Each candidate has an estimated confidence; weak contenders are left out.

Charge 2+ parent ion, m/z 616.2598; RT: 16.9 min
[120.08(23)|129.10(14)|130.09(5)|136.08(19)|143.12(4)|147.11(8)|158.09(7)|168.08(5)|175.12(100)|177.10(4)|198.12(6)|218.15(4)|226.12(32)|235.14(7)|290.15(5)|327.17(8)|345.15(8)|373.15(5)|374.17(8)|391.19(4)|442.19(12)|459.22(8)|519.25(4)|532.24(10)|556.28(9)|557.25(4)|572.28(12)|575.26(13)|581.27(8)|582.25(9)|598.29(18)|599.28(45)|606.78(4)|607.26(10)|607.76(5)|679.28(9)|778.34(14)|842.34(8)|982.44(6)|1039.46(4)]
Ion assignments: y1 = 175.12, y4 = 532.24, y5 = 679.28, y6 = 842.34, y6-CH4SO = 778.34, y8-CH4SO = 982.44, y9-CH4SO = 1039.46, b2-H2O = 168.08, b4-NH3 = 373.15, a2 = 158.09, p-H2O++ = 607.26, p-NH3++ = 607.76, imm F = 120.08, imm Y = 136.08
Proposed peptides:
1. QGGFYM[Oxidation]NNER	90%
Mods: oxidation on M6; Formula: C51H74N16O18S; Monoisotopic mass: 1230.5088 Da; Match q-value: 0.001; Neutral mass: 1230.505 Da; Order not shown by the fragments: Q1-F4, N7-E9

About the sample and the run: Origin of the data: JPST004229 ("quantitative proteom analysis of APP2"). Biological source: Arabidopsis thaliana. The protease used was trypsin. For these measurements the instrument was Orbitrap Exploris 480 and fragmentation was done by HCD.